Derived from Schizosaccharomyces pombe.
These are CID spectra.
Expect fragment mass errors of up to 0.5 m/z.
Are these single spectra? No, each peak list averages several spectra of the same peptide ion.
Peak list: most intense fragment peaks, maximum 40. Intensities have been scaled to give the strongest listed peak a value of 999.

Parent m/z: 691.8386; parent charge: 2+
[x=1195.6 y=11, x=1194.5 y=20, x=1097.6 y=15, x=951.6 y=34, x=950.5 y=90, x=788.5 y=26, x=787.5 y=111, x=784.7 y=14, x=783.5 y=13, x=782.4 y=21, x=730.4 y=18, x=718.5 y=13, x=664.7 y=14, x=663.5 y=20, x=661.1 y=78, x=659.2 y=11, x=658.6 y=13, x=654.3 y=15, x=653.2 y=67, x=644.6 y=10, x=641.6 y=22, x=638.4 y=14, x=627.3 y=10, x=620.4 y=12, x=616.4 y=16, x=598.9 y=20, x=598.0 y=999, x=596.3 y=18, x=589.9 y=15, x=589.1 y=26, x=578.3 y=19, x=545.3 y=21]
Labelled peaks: 545.3 is y6, 787.5 is y9 +GNA, 950.5 is y10 +Y, 1194.5 is y12 +PF, 598.0 is y12++, 641.6 is y13++ +S, 653.2 is b6, 654.3 is b6 13C, 788.5 is y9 13C, 951.6 is y10 13C, 1195.6 is y12 13C
Interpretation: TSPFYGNANGGGLK
Match probability: 99%
Competing matches: none
Mods: none
Molecular formula: C61H91N17O20
Calculated monoisotopic mass: 1381.6626 Da
Intensity explained: 78%
Backbone bonds with an ion: 6 of 13
Protein: Putative zinc metalloproteinase C607.06c (SPAC607.06c, Q9US12)
Protein's organism: Schizosaccharomyces pombe
Order not shown by the fragments: P3-F4, N7-A8, N9-K14